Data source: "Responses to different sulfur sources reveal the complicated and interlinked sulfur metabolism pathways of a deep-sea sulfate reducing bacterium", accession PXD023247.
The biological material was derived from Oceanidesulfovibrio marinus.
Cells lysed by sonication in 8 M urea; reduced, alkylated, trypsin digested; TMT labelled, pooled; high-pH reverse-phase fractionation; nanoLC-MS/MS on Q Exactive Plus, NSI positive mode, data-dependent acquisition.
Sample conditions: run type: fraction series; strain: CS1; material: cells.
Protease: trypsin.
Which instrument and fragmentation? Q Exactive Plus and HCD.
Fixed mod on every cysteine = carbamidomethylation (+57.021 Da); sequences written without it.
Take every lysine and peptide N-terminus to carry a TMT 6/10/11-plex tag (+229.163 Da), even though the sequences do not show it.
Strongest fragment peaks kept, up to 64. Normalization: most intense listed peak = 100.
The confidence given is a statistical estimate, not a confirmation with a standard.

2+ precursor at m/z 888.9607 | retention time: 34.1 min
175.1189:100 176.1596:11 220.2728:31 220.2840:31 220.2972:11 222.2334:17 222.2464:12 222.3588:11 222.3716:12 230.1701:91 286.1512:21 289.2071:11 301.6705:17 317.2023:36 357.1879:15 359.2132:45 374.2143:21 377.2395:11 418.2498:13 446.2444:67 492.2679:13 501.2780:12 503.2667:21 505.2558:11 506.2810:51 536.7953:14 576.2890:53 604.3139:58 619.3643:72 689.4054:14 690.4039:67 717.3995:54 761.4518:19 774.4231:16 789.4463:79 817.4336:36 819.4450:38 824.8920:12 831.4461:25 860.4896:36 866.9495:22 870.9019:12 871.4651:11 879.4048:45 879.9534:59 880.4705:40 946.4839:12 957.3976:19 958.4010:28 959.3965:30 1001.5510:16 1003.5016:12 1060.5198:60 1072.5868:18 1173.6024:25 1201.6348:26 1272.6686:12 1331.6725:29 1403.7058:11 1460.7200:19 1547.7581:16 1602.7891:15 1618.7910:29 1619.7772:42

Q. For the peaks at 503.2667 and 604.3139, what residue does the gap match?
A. Gap: 101.0472 | Match: threonine (T) | Residue mass: 101.0477

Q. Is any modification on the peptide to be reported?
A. None.

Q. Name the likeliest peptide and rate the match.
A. SEGTIGGGLAEAMAQR 99%

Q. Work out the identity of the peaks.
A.
175.12	y1
230.17	intact tag
286.15	y2-NH3
289.21	a1
317.20	b1
357.19	y3-NH3
374.21	y3
418.25	a2
446.24	b2
503.27	b3
505.26	y4
576.29	y5
604.31	b4
689.41	a5
717.40	b5
774.42	b6
831.45	b7
879.95	p-H2O++
946.48	y9
1001.55	b9
1003.50	y10
1060.52	y11
1072.59	b10
1173.60	y12
1201.63	b11
1272.67	b12
1331.67	y14
1403.71	b13
1460.72	y15
1602.79	b15

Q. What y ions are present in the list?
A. y1, y3, y4, y5, y9, y10, y11, y12, y14 and y15.

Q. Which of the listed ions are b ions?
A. b1, b2, b3, b4, b5, b6, b7, b9, b10, b11, b12, b13 and b15.

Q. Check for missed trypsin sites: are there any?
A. Count: 0.

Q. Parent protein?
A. XdhC family protein (DQK91_11385, A0A6P1ZHF5), residues 66 to 81.